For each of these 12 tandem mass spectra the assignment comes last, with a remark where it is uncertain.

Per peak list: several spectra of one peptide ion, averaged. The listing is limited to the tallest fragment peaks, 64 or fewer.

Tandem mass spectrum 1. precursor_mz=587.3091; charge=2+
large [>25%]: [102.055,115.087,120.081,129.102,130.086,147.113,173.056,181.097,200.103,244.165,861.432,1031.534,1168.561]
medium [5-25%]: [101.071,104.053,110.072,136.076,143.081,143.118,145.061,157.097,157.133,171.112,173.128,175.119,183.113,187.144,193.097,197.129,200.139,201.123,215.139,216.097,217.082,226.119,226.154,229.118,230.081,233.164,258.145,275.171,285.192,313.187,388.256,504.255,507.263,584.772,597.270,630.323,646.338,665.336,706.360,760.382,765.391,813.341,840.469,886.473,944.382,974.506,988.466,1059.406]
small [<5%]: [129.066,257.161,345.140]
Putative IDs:
1. [Carbamyl]-VGLTNEELQK, 99%
Ion assignments: 129.10 y1-18, 115.09 a1, 147.11 y1, 861.43 y7, 200.10 b2, 1031.53 y9, 102.06 E immonium, 130.09 y1-17, 143.08 b1, 760.38 y6, 258.15 y2-17, 101.07 Q immonium, 313.19 b3, 646.34 y5, 388.26 y3, 285.19 a3, 275.17 y2, 507.26 y9-18^2, 974.51 y8, 257.16 y2-18, 345.14 int(TNE)

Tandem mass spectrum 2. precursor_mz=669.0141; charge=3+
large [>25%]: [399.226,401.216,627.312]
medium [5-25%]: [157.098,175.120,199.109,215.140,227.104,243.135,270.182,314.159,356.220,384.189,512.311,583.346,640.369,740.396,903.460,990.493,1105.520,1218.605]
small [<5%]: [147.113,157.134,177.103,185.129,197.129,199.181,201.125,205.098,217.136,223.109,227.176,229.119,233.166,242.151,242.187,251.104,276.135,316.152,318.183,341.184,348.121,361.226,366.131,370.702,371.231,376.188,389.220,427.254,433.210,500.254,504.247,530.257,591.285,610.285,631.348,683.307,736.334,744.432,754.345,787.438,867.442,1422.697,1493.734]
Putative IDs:
1. [Carbamyl]-ILELAGFLDSYIPEPER, 99%
Ion assignments: 627.31 y5, 399.23 b3, 401.22 y3, 157.10 b1, 270.18 b2, 215.14 int(LE-28), 243.14 int(LE), 512.31 b4, 740.40 y6, 314.16 y5^2, 1105.52 y9, 175.12 y1, 990.49 y8, 640.37 b6, 227.10 int(PE), 583.35 b5, 384.19 y3-17, 356.22 int(LEL), 903.46 y7, 1218.61 y10, 199.11 int(PE-28), 276.14 int(AGF), 530.26 y4, 205.10 int(GF), 787.44 b7, 433.21 int(GFLD), 177.10 int(GF-28), 610.29 y5-17, 1422.70 y12, 229.12 int(LD), 389.22 int(LAGF), 251.10 int(SY), 348.12 int(DSY-18), 242.15 int(LAG), 318.18 int(GFL), 223.11 int(SY-28), 185.13 int(LA), 201.13 int(LD-28), 371.23 a3, 376.19 int(FLD), 427.25 int(LELA), 366.13 int(DSY), 1493.73 y13, 242.19 a2, 157.13 int(LA-28), 370.70 y6^2, 316.15 int(LDS)

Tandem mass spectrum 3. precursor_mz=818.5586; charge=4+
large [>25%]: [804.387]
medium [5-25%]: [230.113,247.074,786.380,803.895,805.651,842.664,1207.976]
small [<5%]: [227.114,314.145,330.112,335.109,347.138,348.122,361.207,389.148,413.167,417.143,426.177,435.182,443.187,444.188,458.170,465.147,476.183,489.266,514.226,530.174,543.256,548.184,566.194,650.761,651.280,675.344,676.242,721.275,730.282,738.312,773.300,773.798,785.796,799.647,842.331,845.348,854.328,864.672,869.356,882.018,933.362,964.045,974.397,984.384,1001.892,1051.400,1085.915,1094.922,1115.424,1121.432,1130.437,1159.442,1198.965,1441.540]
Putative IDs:
1. DMTQPEGEHSAHEGMEGM[Oxidation]EGMDMSHAESAH, 40%
2. DMTQPEGEHSAHEGM[Oxidation]EGMEGMDMSHAESAH, 35%
3. DMTQPEGEHSAHEGMEGMEGM[Oxidation]DMSHAESAH, 10%
4. none of these, 15%
Ion assignments under the best match: 247.07 b2, 330.11 b3-18, 738.31 y7, 426.18 y8-18^2, 514.23 y5, 348.12 b3, 314.15 y3, 869.36 y8, 651.28 y6, 1115.42 y10, 984.38 y9, 443.19 y4, 458.17 b4-18, 227.11 y2, 476.18 b4, 1441.54 y14-64, 435.18 y8^2

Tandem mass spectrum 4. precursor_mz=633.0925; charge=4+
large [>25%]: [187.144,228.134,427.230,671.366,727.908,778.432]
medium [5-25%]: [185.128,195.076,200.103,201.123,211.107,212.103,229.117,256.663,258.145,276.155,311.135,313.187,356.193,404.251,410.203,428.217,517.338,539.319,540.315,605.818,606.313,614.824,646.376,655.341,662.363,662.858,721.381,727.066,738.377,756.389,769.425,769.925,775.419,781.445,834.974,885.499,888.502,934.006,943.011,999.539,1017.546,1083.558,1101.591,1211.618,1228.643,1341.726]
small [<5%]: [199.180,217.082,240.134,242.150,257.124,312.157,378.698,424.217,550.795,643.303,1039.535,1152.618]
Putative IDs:
1. VQQAIDTITLLQM[Carbamidomethyl]EIEELKEK, 99%
Ion assignments: 427.23 b4, 228.13 b2, 756.39 b7, 775.42 y6, 1017.55 y8, 540.32 b5, 738.38 b7-18, 356.19 b3, 655.34 b6, 276.16 y2, 258.15 y2-18, 211.11 b2-17, 428.22 int(QAID), 999.54 y8-18, 410.20 b4-17, 404.25 y3, 517.34 y4, 313.19 int(QAI), 646.38 y5, 888.50 y7

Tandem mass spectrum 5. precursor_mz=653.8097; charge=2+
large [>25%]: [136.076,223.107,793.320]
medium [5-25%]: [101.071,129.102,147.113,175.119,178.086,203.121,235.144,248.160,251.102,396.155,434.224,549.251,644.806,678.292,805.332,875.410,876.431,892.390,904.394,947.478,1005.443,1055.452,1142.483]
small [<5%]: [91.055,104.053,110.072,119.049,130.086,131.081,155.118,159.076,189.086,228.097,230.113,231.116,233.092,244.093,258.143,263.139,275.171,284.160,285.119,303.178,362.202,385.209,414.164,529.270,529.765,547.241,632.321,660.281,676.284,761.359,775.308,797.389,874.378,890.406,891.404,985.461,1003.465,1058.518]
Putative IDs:
1. ASSGLN[Oxidation]EDEIQK, 90%
Ion assignments: 1142.48 b11-18, 129.10 y1-18, 147.11 y1, 644.81 precursor-18^2, 101.07 Q immonium, 130.09 y1-17, 159.08 b2, 131.08 a2, 258.14 y2-17, 275.17 y2, 228.10 b3-18, 891.40 y7, 285.12 b4-18, 874.38 y7-17, 761.36 y6, 632.32 y5

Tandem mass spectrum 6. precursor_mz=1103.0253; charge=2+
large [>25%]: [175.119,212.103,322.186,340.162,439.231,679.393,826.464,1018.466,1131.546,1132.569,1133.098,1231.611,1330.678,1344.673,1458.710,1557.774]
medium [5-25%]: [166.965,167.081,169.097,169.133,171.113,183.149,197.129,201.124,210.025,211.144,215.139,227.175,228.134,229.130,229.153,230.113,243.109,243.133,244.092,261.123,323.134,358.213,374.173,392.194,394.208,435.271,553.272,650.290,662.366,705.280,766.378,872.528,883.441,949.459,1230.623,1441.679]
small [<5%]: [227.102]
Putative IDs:
1. SDYPNQVNNVLC[Dioxidation]FPFIFR, 90%
Ion assignments: 679.39 y5, 340.16 int(PNQ), 826.46 y6, 175.12 y1, 322.19 y2, 439.23 int(PNQV), 435.27 y3, 662.37 y5-17, 705.28 b6, 553.27 int(PNQVN), 392.19 int(FPF), 358.21 int(PFI)

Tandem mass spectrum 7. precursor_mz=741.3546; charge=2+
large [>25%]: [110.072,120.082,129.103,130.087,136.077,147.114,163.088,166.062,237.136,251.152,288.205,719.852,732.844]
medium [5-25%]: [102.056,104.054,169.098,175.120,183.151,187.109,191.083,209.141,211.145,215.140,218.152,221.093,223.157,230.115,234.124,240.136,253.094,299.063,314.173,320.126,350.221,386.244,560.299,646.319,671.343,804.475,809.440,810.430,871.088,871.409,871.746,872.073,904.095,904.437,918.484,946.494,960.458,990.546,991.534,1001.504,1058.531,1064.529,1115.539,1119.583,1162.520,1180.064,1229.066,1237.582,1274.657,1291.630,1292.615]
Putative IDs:
1. [Carbamyl]-FGDEGEYRVPAAK, 99%
Ion assignments: 129.10 y1-18, 147.11 y1, 120.08 F immonium, 163.09 a1, 732.84 precursor-17^2, 130.09 y1-17, 136.08 Y immonium, 218.15 y2, 990.55 y9, 386.24 y4, 560.30 y10^2, 1291.63 y12, 646.32 y12^2, 191.08 b1, 804.48 y7, 102.06 E immonium, 1292.62 y12 isotope, 1119.58 y10, 991.53 y9 isotope, 240.14 int(PAA)

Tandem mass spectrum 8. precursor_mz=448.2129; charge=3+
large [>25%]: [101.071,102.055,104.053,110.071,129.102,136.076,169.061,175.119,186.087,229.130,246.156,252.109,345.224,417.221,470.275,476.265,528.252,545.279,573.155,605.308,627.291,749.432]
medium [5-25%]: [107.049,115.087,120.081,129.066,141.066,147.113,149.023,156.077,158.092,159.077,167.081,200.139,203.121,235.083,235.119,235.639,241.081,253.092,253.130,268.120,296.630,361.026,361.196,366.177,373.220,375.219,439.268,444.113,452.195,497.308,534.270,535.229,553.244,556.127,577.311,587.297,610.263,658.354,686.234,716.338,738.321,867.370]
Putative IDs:
1. KGCYTGQEMVAR, 99%
Ion assignments: 175.12 y1, 345.22 y3, 476.27 y4, 246.16 y2, 605.31 y5, 136.08 Y immonium, 186.09 int(GQ), 104.05 M immonium, 102.06 E immonium, 229.13 y2-17, 101.07 Q immonium, 158.09 y1-17, 268.12 b5-18^2, 452.20 b4, 535.23 b5-18, 610.26 b6, 738.32 b7, 587.30 y5-18, 553.24 b5, 141.07 int(TG-18), 867.37 b8, 159.08 int(TG), 296.63 b6-18^2, 716.34 y6-17

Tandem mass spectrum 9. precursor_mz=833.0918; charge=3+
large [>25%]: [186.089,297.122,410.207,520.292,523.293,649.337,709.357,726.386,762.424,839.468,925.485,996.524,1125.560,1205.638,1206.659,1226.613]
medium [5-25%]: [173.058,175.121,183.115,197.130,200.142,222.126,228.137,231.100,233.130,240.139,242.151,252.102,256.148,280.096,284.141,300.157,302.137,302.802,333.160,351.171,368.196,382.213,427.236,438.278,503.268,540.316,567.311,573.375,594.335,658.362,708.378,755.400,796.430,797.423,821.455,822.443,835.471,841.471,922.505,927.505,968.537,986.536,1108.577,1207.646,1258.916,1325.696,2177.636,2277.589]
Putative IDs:
1. [Carboxymethyl]-QQILADLFGQVTEAYIEPTFR, 90%
Ion assignments: 520.29 y4, 1226.61 y10, 410.21 b3-18, 925.49 y7, 762.42 y6, 996.52 y8, 297.12 b2-18, 649.34 y5, 186.09 int(GQ), 523.29 b4-18, 1125.56 y9, 709.36 b6-18, 175.12 y1, 822.44 b7-18, 333.16 int(FGQ), 594.34 b5-18, 302.14 int(TEA), 503.27 y4-17, 200.14 int(QV-28), 1325.70 y11, 228.14 int(QV), 231.10 int(TE), 242.15 int(QI), 300.16 int(LAD)

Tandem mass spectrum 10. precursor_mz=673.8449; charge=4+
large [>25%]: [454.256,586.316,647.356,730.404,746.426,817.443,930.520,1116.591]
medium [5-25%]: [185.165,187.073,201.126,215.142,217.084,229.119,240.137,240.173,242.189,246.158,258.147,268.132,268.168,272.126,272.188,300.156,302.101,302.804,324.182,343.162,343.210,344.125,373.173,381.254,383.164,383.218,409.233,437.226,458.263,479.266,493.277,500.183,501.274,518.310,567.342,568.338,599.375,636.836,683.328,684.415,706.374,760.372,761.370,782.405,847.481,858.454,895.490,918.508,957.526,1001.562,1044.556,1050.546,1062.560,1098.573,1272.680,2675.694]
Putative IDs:
1. [Carboxymethyl]-PLLHEVATGSLDEGVDALSYLAHAR, 90%
Ion assignments: 817.44 y7, 454.26 y4, 1116.59 y10, 730.40 y6, 930.52 y8, 567.34 y5, 302.10 int(DEG), 1001.56 y9, 383.22 y3, 246.16 y2, 343.16 int(GVDA), 1272.68 y12, 272.13 int(GVD), 373.17 int(GSLD), 300.16 int(EVA), 493.28 int(LLHE), 258.15 int(GSL), 568.34 y5 isotope, 240.14 int(GSL-18), 479.27 int(LHEV), 437.23 y4-17, 636.84 y12^2, 1098.57 y10-18

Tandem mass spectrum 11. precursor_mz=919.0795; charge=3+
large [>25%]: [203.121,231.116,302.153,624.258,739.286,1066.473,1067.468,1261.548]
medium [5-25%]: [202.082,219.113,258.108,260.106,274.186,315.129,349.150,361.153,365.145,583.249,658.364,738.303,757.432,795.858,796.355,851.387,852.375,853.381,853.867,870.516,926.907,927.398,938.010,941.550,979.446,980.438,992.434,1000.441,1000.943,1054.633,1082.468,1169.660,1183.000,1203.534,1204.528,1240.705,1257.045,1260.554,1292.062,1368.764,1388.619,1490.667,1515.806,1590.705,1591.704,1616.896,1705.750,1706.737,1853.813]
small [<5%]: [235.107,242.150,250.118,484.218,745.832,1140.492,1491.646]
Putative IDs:
1. MVAFSNYFFDTTQGHSQINGC[Dioxidation]TVR, 60%
2. none of these, 40%
Ion assignments: 203.12 a2, 231.12 b2, 302.15 b3, 365.15 int(SNY), 796.36 b7-17, 1204.53 b10-18, 1591.70 b14-18, 1203.53 y11, 992.43 y9-17, 274.19 y2, 349.15 int(FSN)

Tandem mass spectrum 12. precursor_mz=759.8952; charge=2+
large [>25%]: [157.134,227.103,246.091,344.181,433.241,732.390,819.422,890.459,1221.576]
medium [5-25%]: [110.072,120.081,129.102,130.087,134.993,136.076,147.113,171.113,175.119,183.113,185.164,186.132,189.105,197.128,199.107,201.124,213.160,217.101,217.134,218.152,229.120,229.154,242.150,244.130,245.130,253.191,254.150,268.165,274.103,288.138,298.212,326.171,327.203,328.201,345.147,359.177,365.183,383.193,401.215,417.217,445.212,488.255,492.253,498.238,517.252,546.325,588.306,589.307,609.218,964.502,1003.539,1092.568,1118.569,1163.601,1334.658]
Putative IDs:
1. LALCDIASGEISQAK, 99%
Ion assignments: 890.46 y9, 819.42 y8, 157.13 a2, 433.24 y4, 1221.58 y12, 732.39 y7, 129.10 y1-18, 298.21 b3, 201.12 y2-17, 546.33 y5, 1118.57 y11, 1003.54 y10, 147.11 y1, 288.14 int(ALC), 218.15 y2, 274.10 int(SGE), 328.20 y3-18, 1334.66 y13, 498.24 b5-18, 445.21 int(LCDI), 130.09 y1-17

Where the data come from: This sample is of Escherichia coli origin. Fragmentation mode: HCD.